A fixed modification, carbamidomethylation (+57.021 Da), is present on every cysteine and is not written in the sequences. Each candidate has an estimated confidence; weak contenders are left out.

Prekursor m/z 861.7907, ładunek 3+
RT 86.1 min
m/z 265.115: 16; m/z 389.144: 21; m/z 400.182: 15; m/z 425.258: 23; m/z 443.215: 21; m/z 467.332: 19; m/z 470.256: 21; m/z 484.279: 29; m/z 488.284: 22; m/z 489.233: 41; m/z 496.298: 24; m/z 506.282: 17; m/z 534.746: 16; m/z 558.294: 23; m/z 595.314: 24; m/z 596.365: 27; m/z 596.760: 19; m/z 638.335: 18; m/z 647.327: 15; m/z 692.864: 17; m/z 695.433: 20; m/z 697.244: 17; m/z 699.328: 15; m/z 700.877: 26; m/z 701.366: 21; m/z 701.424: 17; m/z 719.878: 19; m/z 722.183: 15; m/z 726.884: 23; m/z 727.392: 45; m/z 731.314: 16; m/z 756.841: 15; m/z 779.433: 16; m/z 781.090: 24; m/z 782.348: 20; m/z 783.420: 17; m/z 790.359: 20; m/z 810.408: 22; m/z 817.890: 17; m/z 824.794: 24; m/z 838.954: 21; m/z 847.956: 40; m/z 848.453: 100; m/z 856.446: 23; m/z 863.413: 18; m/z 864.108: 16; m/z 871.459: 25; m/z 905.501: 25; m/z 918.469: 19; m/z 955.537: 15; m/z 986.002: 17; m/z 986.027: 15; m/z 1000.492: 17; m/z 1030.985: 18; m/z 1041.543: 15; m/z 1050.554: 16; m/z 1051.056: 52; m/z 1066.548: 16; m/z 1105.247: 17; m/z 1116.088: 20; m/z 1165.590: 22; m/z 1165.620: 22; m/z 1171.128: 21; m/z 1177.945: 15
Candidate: EILQEYLEISSLVQDEVVAIHR
Certainty: 0.90
Molecular formula: C115H187N29O38
Monoisotopic mass: 2582.3592 Da
Mass error: -3.4 ppm
Matched intensity: 25%
Bonds covered: 9 of 21
Taxon: Homo sapiens
Matched peaks:
m/z 265.115: 16 (?); m/z 389.144: 21 (?); m/z 400.182: 15 (?); m/z 425.258: 23 (y3+); m/z 443.215: 21 (int DEVV); m/z 467.332: 19 (?); m/z 470.256: 21 (?); m/z 484.279: 29 (b4+); m/z 488.284: 22 (?); m/z 489.233: 41 (?); m/z 496.298: 24 (y4+); m/z 506.282: 17 (?); m/z 534.746: 16 (?); m/z 558.294: 23 (?); m/z 595.314: 24 (b5-H2O+); m/z 596.365: 27 (?); m/z 596.760: 19 (?); m/z 638.335: 18 (?); m/z 647.327: 15 (?); m/z 692.864: 17 (?); m/z 695.433: 20 (?); m/z 697.244: 17 (?); m/z 699.328: 15 (?); m/z 700.877: 26 (?); m/z 701.366: 21 (?); m/z 701.424: 17 (?); m/z 719.878: 19 (?); m/z 722.183: 15 (?); m/z 726.884: 23 (y13++); m/z 727.392: 45 (?); m/z 731.314: 16 (?); m/z 756.841: 15 (?); m/z 779.433: 16 (?); m/z 781.090: 24 (?); m/z 782.348: 20 (?); m/z 783.420: 17 (?); m/z 790.359: 20 (?); m/z 810.408: 22 (?); m/z 817.890: 17 (?); m/z 824.794: 24 (?); m/z 838.954: 21 (y15-H2O++); m/z 847.956: 40 (y15++); m/z 848.453: 100 (?); m/z 856.446: 23 (?); m/z 863.413: 18 (?); m/z 864.108: 16 (?); m/z 871.459: 25 (b7-H2O+); m/z 905.501: 25 (?); m/z 918.469: 19 (?); m/z 955.537: 15 (?); m/z 986.002: 17 (?); m/z 986.027: 15 (y17++); m/z 1000.492: 17 (b8-H2O+); m/z 1030.985: 18 (?); m/z 1041.543: 15 (y18-H2O++); m/z 1050.554: 16 (y18++); m/z 1051.056: 52 (?); m/z 1066.548: 16 (y9+); m/z 1105.247: 17 (?); m/z 1116.088: 20 (?); m/z 1165.590: 22 (?); m/z 1165.620: 22 (y10+); m/z 1171.128: 21 (y20++); m/z 1177.945: 15 (?)

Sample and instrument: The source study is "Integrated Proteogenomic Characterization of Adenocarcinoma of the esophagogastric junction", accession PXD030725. The material is from Homo sapiens. Sample details: material: esophagogastric junction tissue. Protein digestion was performed with trypsin. Instrument: autoflex.